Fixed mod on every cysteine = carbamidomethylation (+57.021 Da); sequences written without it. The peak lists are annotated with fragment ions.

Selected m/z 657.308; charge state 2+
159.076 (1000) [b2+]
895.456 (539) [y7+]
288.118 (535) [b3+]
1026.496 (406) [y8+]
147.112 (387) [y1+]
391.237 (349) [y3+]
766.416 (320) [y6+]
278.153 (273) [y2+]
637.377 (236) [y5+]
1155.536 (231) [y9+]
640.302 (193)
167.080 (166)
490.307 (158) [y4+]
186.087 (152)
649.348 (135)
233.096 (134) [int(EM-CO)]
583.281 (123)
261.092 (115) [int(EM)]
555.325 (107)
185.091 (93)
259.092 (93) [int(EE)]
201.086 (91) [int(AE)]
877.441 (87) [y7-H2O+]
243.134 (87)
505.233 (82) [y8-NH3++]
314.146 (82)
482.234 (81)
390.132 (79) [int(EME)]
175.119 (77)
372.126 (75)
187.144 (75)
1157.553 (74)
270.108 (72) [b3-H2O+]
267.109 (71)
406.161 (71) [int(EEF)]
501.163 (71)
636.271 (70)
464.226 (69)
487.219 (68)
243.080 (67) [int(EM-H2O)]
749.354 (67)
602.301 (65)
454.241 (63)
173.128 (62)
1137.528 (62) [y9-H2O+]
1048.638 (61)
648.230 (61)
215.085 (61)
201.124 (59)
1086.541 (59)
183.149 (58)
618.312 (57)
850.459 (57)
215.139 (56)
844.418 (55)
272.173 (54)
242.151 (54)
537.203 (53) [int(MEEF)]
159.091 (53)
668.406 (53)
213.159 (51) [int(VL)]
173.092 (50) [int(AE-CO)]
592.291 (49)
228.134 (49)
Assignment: SAEMEEFVLMK
Match probability: 0.99
Close rivals: none
Formula: C57H92N12O19S2
Monoisotopic mass: 1312.6043 Da
Explained intensity: 65%
Order taken from the database: S1-A2

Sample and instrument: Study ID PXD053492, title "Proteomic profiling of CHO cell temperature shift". The sample was obtained from Cricetulus griseus. The sample was digested using trypsin. How were the spectra acquired? On Orbitrap Eclipse, using HCD.